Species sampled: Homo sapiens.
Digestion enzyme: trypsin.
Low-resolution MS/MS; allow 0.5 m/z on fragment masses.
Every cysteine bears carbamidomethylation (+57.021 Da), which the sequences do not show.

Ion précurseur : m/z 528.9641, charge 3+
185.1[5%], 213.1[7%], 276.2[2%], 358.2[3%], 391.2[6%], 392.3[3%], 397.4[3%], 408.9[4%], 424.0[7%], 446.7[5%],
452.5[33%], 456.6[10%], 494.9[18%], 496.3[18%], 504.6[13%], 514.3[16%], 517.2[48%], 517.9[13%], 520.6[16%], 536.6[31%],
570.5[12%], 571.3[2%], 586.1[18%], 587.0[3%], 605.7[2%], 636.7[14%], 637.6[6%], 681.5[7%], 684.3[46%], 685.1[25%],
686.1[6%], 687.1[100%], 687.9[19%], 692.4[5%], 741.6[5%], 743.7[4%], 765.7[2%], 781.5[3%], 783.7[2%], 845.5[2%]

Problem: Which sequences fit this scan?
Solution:
  VLTTVPEM[Oxidation]KPQGLR (0.99)

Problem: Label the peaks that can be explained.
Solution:
mz,ion
185.1,a(2)
213.1,b(2)
496.3,b(5)-H2O or y(13)+++
514.3,b(5)
536.6,y(9)++
570.5,y(5)
571.3,y(5) isotope
586.1,y(10)++
636.7,y(11)++
687.1,y(12)++
743.7,y(13)++
845.5,y(7)

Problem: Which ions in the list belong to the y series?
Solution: y5, y7, y9, y10, y11, y12 and y13.